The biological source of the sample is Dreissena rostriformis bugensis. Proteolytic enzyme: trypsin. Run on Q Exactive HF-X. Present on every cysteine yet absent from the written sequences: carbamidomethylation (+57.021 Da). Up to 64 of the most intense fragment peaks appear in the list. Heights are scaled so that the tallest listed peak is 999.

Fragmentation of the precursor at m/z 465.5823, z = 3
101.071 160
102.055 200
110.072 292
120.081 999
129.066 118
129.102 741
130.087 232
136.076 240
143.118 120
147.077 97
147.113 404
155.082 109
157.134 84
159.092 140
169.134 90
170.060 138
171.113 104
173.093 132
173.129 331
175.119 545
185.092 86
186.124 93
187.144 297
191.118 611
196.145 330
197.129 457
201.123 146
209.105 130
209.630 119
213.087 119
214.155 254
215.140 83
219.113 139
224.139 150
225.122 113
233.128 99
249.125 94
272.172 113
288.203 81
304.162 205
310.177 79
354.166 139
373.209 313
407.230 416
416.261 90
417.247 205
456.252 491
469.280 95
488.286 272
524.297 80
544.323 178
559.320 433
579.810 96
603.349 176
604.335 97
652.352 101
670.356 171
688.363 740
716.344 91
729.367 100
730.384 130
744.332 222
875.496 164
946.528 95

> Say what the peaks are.
m/z 147.113: y1
m/z 310.177: y2
m/z 407.230: y3
m/z 603.349: y5
m/z 875.496: y8
m/z 946.528: y9
m/z 524.297: y10^2
m/z 219.113: b2
m/z 129.102: y1-H2O
m/z 130.087: y1-NH3
m/z 147.077: y2-NH3^2
m/z 488.286: y4-H2O
m/z 579.810: y11-H2O^2
m/z 191.118: a2
m/z 102.055: imm(E)
m/z 120.081: imm(F)
m/z 136.076: imm(Y)

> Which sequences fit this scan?
AFETASGKPVPYK
Confidence: confident, 99%

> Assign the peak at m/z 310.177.
Ion y2 is the peak at m/z 310.177: the last 2 residues (YK), charge 1+.